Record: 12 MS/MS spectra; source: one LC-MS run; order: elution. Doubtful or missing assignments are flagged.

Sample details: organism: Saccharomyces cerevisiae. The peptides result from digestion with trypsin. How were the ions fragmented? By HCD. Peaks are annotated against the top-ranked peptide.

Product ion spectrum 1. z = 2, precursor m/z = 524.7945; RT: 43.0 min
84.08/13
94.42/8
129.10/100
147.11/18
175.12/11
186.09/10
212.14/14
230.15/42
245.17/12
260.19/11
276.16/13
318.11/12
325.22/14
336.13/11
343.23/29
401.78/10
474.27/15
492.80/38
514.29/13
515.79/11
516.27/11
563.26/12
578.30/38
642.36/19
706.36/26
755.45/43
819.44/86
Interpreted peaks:
imm(K-NH3): 84.08
y_1-H2O: 129.10
y_1: 147.11
int(QG): 186.09
b_2-H2O: 212.14
b_2: 230.15
b_3-H2O: 325.22
b_3: 343.23
y_8++: 474.27
precursor-CH4SO++: 492.80
precursor-H2O++: 515.79
y_5: 578.30
y_6-CH4SO: 642.36
y_6: 706.36
y_7-CH4SO: 755.45
y_7: 819.44
What it could be:
1. TKLQGM(ox)LNK [0.90]
Chemical formula: C44H81N13O14S; Residues whose order the peaks leave open: G5-N8

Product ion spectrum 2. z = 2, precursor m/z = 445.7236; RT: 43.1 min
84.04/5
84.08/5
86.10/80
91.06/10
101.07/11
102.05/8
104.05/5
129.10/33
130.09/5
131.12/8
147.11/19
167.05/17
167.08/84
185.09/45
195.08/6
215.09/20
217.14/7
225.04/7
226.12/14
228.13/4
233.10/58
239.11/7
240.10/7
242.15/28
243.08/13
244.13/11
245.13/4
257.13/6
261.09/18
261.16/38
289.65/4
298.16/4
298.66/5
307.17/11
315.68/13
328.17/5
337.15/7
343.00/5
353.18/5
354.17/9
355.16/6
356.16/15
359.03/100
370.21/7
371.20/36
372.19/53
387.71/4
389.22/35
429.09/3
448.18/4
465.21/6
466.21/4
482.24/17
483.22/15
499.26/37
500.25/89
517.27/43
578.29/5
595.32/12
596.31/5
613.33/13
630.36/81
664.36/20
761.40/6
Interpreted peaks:
imm(E-H2O): 84.04
imm(K-NH3): 84.08
imm(L/I): 86.10
imm(Q): 101.07
a_1: 102.05
imm(M): 104.05
y_1-H2O: 129.10
y_1-NH3: 130.09
y_1: 147.11
int(ML-CO): 217.14
a_2: 233.10
int(LQ): 242.15
b_2-H2O: 243.08
y_2-NH3: 244.13
int(ML): 245.13
int(QQ): 257.13
b_2: 261.09
y_2: 261.16
y_5-NH3++: 307.17
y_5++: 315.68
b_3-H2O: 356.16
int(LQQ): 370.21
y_3-H2O: 371.20
y_3-NH3: 372.19
y_3: 389.22
y_4-H2O: 499.26
y_4-NH3: 500.25
y_4: 517.27
y_5-NH3: 613.33
y_5: 630.36
y_6: 761.40
What it could be:
1. EMLQQNK [0.99]
Chemical formula: C36H63N11O13S; Residues whose order the peaks leave open: none

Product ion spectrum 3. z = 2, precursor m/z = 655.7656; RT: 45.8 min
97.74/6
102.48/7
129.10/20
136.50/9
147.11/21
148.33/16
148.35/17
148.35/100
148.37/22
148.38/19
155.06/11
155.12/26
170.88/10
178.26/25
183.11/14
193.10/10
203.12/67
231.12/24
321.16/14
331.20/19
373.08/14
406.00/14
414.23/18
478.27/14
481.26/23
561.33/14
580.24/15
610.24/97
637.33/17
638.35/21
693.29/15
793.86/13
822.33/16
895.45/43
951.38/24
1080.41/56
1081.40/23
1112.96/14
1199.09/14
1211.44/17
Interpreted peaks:
y_1-H2O: 129.10
y_1: 147.11
a_2: 203.12
b_2: 231.12
y_2: 321.16
y_5: 693.29
y_6: 822.33
y_8: 1080.41
y_9: 1211.44
What it could be:
1. VMEEEEQDC[+71.0371]K [0.90]

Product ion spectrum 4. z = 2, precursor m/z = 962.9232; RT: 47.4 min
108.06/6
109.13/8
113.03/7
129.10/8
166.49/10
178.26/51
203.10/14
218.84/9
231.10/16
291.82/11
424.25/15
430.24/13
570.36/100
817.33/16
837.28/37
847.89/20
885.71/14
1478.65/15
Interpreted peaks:
y_1-H2O: 129.10
a_2: 203.10
b_2: 231.10
int(PPTK): 424.25
y_5: 570.36
y_15++: 847.89
y_13: 1478.65
What it could be:
1. TETDSGNNDEYEPPTKK [0.60]

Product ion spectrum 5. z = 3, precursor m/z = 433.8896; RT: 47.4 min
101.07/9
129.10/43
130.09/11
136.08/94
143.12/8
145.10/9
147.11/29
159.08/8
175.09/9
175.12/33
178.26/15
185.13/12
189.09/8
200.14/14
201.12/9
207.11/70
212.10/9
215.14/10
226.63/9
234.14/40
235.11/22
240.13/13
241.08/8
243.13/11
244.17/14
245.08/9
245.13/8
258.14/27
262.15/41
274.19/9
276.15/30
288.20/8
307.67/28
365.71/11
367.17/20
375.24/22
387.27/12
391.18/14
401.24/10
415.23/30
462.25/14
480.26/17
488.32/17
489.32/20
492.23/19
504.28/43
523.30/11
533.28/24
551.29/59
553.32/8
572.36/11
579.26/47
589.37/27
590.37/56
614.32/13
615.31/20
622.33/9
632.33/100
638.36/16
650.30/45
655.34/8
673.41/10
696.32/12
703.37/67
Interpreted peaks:
a_2: 101.07
y_1-H2O: 129.10
y_1-NH3: 130.09
y_1: 147.11
y_2-H2O: 258.14
y_2: 276.15
b_4: 367.17
y_3: 391.18
b_5-H2O: 462.25
b_5: 480.26
y_4: 492.23
a_6: 523.30
b_6-H2O: 533.28
b_6: 551.29
y_5: 579.26
y_6: 650.30
What it could be:
1. GAHTIAVASTDEK [0.99]
Chemical formula: C54H90N16O21; Residues whose order the peaks leave open: G1-T4

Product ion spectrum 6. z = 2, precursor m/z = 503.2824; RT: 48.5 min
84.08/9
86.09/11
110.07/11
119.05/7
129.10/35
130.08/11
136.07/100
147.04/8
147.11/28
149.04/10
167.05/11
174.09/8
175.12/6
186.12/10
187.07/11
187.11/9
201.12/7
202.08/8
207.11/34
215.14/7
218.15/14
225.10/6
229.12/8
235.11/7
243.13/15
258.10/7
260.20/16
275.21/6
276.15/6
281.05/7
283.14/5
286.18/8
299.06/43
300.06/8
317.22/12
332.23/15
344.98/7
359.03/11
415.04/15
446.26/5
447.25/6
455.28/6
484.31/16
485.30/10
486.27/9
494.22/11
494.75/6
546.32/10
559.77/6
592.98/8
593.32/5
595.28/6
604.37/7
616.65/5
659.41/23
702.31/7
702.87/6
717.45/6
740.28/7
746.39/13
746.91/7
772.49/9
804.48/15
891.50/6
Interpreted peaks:
imm(K-NH3): 84.08
imm(L/I): 86.09
y_1-H2O: 129.10
y_1-NH3: 130.08
y_1: 147.11
a_2: 174.09
b_2: 202.08
y_2: 275.21
y_8++: 446.26
y_5: 604.37
y_6: 717.45
y_7: 804.48
y_8: 891.50
What it could be:
1. NSSLSELKK [0.90]
Chemical formula: C42H76N12O16; Residues whose order the peaks leave open: S5-L7

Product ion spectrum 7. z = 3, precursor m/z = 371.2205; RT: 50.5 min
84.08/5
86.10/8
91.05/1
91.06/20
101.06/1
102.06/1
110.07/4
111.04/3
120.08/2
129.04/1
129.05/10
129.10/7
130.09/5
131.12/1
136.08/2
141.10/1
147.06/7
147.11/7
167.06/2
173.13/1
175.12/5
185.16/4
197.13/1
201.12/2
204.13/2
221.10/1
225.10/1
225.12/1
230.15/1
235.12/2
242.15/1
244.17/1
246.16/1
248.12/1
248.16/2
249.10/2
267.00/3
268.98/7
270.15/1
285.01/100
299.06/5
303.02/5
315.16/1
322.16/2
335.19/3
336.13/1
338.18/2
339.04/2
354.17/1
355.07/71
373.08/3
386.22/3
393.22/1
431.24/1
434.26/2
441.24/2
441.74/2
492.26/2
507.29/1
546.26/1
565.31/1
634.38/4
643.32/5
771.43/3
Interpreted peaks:
imm(K-NH3): 84.08
imm(L/I): 86.10
imm(H): 110.07
y_1-H2O: 129.10
y_1-NH3: 130.09
y_1: 147.11
a_2: 185.16
y_2-H2O: 230.15
y_2: 248.16
y_3: 335.19
y_7++: 386.22
y_4: 434.26
y_8-H2O++: 441.24
y_8-NH3++: 441.74
b_5: 565.31
y_6: 634.38
y_7: 771.43
What it could be:
1. VLQHSIVSTK [0.90]
Chemical formula: C49H86N14O15; Residues whose order the peaks leave open: V1-Q3

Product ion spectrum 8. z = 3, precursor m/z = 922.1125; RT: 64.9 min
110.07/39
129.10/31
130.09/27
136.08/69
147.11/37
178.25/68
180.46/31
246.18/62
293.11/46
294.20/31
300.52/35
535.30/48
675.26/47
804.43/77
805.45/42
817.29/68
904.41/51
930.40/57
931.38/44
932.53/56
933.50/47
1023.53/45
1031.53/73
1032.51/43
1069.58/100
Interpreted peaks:
imm(H): 110.07
y_1-NH3: 130.09
imm(Y): 136.08
y_1: 147.11
y_2: 246.18
int(YE): 293.11
y_10++: 535.30
y_8: 804.43
b_7: 817.29
b_8: 930.40
y_9: 932.53
y_18++: 1031.53
y_10: 1069.58
What it could be:
1. ADYESHNLYTC[+71.0371]EVVHKTSSSPVVK [0.90]

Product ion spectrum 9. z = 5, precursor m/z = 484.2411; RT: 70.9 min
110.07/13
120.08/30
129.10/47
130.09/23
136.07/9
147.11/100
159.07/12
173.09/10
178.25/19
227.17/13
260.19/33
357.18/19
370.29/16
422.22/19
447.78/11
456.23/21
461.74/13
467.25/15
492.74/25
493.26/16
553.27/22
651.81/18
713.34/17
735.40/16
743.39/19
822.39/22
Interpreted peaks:
imm(F): 120.08
y_1-NH3: 130.09
y_1: 147.11
int(TA): 173.09
b_6++: 357.18
y_7++: 422.22
y_4: 456.23
y_9++: 553.27
y_12-H2O++: 651.81
b_6: 713.34
What it could be:
1. DANKFHVTALGGTFDHIHDGHK [0.90]
Chemical formula: C107H157N33O32; Residues whose order the peaks leave open: D1-H6, V7-T13, F14-D15, H16-H18, D19-H21

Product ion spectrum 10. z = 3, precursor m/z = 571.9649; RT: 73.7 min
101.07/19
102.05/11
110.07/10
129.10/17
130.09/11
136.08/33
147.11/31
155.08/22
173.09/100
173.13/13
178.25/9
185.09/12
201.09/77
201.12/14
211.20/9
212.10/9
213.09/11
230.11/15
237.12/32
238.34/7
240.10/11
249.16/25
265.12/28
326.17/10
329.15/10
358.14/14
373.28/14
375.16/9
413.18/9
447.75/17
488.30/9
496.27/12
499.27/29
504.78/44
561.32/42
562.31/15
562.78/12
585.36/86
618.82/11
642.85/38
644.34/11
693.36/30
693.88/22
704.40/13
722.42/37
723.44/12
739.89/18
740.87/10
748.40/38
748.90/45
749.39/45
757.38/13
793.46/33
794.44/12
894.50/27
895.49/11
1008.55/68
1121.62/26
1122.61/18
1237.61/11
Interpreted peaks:
imm(Q): 101.07
imm(E): 102.05
imm(H): 110.07
y_1-H2O: 129.10
y_1-NH3: 130.09
imm(Y): 136.08
y_1: 147.11
a_2: 173.09
int(PD-CO): 185.09
b_2: 201.09
int(QT-H2O): 212.10
int(PD): 213.09
int(QT): 230.11
int(TY-CO): 237.12
int(TY): 265.12
b_3: 329.15
y_3: 373.28
y_8++: 447.75
y_4: 488.30
y_9-NH3++: 496.27
y_9++: 504.78
y_10++: 561.32
y_5: 585.36
y_11++: 642.85
y_12++: 693.36
y_6-H2O: 704.40
y_6: 722.42
y_13-H2O++: 748.40
y_13-NH3++: 748.90
y_7: 793.46
y_8: 894.50
y_9: 1008.55
y_10: 1121.62
What it could be:
1. AEQTYINTAHPDLLK [0.99]
Chemical formula: C76H120N20O25; Residues whose order the peaks leave open: A1-E2

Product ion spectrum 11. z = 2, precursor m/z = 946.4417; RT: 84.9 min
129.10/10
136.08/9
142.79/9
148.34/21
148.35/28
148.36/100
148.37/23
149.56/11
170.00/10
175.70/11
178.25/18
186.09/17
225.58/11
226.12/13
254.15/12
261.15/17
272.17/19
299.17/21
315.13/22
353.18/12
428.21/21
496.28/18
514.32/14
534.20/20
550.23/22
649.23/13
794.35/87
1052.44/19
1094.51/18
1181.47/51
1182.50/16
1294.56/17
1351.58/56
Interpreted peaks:
y_1-H2O: 129.10
int(GQ): 186.09
y_2: 261.15
b_3: 299.17
int(GQE): 315.13
b_4: 428.21
int(PFC[+71.0371]D): 534.20
y_4: 550.23
y_6: 794.35
y_8: 1052.44
y_9: 1181.47
y_10: 1294.56
y_11: 1351.58
What it could be:
1. IGQELGIEEEPFC[+71.0371]DNK [0.90]

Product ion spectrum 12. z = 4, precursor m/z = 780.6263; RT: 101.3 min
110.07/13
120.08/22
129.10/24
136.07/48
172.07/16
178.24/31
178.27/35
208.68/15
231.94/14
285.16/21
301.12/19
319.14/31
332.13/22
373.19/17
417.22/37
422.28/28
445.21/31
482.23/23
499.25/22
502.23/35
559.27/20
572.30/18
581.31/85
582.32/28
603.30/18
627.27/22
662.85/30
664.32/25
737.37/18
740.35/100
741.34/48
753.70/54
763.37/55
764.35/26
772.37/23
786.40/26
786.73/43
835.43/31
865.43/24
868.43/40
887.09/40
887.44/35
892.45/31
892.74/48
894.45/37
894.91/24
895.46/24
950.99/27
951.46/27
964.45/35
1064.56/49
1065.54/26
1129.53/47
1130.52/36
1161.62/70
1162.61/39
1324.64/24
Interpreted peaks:
imm(H): 110.07
imm(F): 120.08
y_1-H2O: 129.10
imm(Y): 136.07
int(GNF): 319.14
b_3: 332.13
int(PPVK): 422.28
b_4: 445.21
b_5: 502.23
y_10++: 581.31
y_11++: 662.85
y_6: 740.35
y_19+++: 786.40
y_19+++ isotope: 786.73
y_22+++: 892.45
y_14++: 894.45
y_15++: 950.99
y_9: 1064.56
y_18++: 1129.53
y_10: 1161.62
What it could be:
1. [-17.0265]-QGYLGNFVNNEIHYYYPPVKPQGC[+71.0371]HK [0.90]